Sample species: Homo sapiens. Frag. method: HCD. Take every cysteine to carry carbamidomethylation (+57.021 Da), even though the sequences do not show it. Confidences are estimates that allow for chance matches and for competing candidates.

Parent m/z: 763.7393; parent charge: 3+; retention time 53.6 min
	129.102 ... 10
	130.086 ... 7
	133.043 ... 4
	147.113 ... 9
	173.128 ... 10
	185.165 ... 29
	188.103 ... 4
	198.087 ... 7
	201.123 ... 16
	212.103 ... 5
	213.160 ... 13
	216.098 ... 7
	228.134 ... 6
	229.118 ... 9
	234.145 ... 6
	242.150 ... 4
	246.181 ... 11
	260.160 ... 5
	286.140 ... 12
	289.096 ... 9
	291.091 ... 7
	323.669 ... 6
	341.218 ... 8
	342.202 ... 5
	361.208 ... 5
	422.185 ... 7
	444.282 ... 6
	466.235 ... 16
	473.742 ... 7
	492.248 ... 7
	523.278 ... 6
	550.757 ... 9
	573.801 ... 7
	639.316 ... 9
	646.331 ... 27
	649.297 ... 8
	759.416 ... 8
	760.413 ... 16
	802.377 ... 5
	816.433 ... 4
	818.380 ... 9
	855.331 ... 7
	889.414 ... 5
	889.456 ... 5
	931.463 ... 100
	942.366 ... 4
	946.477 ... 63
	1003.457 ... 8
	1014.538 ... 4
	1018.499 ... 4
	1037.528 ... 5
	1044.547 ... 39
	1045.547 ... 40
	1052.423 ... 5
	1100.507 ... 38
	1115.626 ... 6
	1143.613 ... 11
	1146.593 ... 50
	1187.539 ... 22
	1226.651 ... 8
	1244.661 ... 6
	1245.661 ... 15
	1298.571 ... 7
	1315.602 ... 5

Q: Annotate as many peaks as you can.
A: y(1) +K (147.113), y(2) +S (234.145), y(4) +PL (444.282), y(6) +CR (760.413), y(7) +E (889.456), y(8) +G (946.477), y(8)^2+ (473.742), y(9) +V (1045.547), y(9)^2+ (523.278), y(10) +T (1146.593), y(10)^2+ (573.801), y(11) +V (1245.661), b(5) (646.331), b(5)^2+ (323.669), b(6) +I (759.416), b(7) +G (816.433), b(8) +D (931.463), b(8)^2+ (466.235), b(9) +I (1044.547), b(10) +V (1143.613), b(11) +T (1244.661), y(1)-H2O (129.102), y(1)-NH3 (130.086), b(11)-H2O (1226.651), a(10) (1115.626), int VT-CO (173.128), int IV-CO (185.165), int VT (201.123), int IV (213.160), int VQ (228.134), int DI (229.118), int QI (242.150), int IGD (286.140), int VQI (341.218), immonium C(cam) (133.043)

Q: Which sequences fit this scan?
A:
  FRDVQIGDIVTVGECRPLSK - very strong

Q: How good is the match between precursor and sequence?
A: Calculation gives m/z 763.7388, hence an error of +0.6 ppm.

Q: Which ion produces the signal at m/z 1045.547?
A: The peak at m/z 1045.547 is assigned to y(9), which represents the last 9 residues (VGECRPLSK), charge 1+.

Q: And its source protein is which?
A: Small ribosomal subunit protein uS17 (RPS11, P62280), residues 117 to 136.